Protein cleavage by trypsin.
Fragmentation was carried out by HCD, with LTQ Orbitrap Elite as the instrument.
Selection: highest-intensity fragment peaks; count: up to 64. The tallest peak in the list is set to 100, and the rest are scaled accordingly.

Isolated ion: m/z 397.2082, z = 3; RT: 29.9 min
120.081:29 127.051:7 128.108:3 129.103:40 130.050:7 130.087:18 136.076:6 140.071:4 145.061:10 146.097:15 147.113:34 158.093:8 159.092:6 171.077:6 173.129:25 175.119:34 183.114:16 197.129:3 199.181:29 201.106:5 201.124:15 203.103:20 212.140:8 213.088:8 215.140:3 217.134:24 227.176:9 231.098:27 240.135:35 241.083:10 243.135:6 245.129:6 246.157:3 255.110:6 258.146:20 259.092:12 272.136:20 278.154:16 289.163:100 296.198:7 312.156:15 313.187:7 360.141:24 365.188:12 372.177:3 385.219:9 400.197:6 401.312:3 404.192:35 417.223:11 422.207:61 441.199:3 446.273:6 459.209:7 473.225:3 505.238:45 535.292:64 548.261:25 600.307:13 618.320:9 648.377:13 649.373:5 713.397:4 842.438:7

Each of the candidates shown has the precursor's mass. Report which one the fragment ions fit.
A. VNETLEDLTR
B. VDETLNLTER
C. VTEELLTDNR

The answer is C. Matching the b and y ions to the spectrum gives 1 for A, 1 for B and 7 for C.

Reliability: 99%
Labelled peaks: 158.093 y1-17, 173.129 a2, 175.119 y1, 183.114 b2-18, 201.124 b2, 272.136 y2-17, 289.163 y2, 312.156 b3-18, 360.141 internal TEE, 372.177 internal EEL, 404.192 y3, 441.199 b4-18, 459.209 b4, 473.225 internal TEEL, 505.238 y4, 600.307 y5-18, 618.320 y5, 713.397 y6-18, 842.438 y7-18